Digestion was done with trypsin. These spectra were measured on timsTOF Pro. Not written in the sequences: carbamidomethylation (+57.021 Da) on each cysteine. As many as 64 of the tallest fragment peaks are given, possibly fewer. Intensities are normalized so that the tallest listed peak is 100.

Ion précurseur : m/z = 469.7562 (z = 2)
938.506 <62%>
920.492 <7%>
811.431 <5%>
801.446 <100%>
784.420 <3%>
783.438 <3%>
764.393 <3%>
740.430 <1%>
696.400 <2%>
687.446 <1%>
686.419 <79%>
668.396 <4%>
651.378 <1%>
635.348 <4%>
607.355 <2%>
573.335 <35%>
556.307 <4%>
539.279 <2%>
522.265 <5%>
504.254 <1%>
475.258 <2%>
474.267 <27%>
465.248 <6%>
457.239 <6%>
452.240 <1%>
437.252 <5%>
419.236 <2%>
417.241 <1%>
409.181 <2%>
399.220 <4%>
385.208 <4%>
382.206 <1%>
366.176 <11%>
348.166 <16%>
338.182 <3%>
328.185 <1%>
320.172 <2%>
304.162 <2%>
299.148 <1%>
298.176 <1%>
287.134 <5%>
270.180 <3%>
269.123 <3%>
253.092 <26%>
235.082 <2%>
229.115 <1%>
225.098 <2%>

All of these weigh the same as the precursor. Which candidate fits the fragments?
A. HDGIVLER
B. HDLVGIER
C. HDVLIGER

B - HDLVGIER.

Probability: 99%
Peak labels: 304.16 (y2 +ER) | 417.24 (y3 +I) | 474.27 (y4 +G) | 573.34 (y5 +V) | 686.42 (y6 +L) | 801.45 (y7 +D) | 253.09 (b2 +HD) | 366.18 (b3 +L) | 465.25 (b4 +V) | 522.27 (b5 +G) | 635.35 (b6 +I) | 764.39 (b7 +E) | 287.13 (y2-NH3) | 457.24 (y4-NH3) | 556.31 (y5-NH3) | 783.44 (y7-H2O) | 784.42 (y7-NH3) | 235.08 (b2-H2O) | 348.17 (b3-H2O) | 504.25 (b5-H2O) | 225.10 (a2) | 338.18 (a3) | 437.25 (a4) | 607.36 (a6) | 938.51 (prec) | 270.18 (internal-LVG) | 328.19 (internal-DLV) | 385.21 (internal-DLVG) | 399.22 (internal-VGIE)